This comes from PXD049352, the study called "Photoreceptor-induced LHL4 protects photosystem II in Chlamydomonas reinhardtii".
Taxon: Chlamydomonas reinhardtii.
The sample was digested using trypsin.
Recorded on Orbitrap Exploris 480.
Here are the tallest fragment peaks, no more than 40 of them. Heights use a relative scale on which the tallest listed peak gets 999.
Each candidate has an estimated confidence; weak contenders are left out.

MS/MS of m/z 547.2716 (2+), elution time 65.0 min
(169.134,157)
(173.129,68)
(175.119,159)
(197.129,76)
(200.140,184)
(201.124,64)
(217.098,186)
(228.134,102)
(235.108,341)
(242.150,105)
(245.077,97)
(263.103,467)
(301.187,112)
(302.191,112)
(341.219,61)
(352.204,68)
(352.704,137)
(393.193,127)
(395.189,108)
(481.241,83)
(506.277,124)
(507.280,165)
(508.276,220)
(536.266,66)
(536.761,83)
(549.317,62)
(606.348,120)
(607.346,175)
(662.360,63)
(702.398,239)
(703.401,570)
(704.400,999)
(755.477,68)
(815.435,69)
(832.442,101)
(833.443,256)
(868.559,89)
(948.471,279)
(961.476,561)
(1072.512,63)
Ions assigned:
- y1, 175.119
- y3, 393.193
- y4, 506.277
- y6, 702.398
- b2, 263.103
- a2, 235.108
Best hit: FDEPVLSMR (almost certain)
Mass error: +1.2 ppm
Explained intensity: 20%
Cleavages seen: 5 of 8
From protein: Photosystem II CP43 reaction center protein (psbC, P10898)
Residues: 450-458
Taxon: Chlamydomonas reinhardtii
Observed mass: 1092.529 Da
Stretches of unproven order: F1-D2, P4-V5, S7-M8